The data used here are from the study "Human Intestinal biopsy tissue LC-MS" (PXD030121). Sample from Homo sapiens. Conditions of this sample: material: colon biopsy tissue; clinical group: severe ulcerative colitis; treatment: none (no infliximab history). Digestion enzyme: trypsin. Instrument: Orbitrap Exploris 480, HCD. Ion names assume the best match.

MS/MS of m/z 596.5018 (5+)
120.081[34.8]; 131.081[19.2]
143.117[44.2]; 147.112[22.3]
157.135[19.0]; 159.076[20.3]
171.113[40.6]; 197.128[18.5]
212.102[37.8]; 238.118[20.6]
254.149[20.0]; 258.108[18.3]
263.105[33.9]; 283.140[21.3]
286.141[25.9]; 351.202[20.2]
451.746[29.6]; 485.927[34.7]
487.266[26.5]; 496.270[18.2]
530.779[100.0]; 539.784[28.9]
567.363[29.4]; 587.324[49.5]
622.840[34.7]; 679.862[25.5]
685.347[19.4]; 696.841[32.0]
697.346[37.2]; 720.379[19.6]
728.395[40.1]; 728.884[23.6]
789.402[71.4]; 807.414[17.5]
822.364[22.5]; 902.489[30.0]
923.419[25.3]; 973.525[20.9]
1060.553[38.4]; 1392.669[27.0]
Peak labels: nothing assigned
Best match: none found